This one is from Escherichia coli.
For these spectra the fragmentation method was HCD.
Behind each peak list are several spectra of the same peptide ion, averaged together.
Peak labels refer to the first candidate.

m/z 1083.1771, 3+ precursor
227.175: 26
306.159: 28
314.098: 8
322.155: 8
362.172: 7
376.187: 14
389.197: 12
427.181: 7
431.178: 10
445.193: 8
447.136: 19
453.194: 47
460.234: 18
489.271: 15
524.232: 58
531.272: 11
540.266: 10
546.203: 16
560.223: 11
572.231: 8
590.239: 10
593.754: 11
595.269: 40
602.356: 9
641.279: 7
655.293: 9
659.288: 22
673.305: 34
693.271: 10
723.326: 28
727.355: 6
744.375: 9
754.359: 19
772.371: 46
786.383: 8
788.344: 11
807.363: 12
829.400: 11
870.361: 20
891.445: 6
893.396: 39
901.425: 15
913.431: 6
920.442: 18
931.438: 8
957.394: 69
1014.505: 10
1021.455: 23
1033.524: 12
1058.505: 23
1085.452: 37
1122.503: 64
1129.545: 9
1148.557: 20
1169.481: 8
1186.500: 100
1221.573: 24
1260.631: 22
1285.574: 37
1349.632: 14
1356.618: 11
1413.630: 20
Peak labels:
ion	m/z
y2	306.159
y3	453.194
y4	524.232
y5	595.269
y6	723.326
y6++	362.172
y7	870.361
y8	957.394
y9	1085.452
y10	1186.500
y10++	593.754
y11	1285.574
y12	1356.618
y13	1413.630
b2	227.175
b6	673.305
b7	772.371
b11	1260.631
y3-CH4SO	389.197
y4-CH4SO	460.234
y5-CH4SO	531.272
y8-CH4SO	893.396
y9-CH4SO	1021.455
y10-CH4SO	1122.503
y10-NH3	1169.481
y11-CH4SO	1221.573
y13-CH4SO	1349.632
b5-H2O	540.266
b6-H2O	655.293
b7-H2O	754.359
b8-H2O	901.425
b9-H2O	1014.505
b10-H2O	1129.545
a7	744.375
internal FID	376.187
internal SEDV	431.178
internal LDSE	445.193
internal DSED	447.136
internal FIDL	489.271
Proposed peptides:
#1 LLDSEDVFIDLLTDSGTGAVTQSM[+15.9949]QAAM[+15.9949]MR: 0.55
#2 LLDSEDVFIDLLTDSGTGAVTQSM[+15.9949]QAAMM[+15.9949]R: 0.45
Protein match: Tryptophanase (tnaA, P0A853); Species: Escherichia coli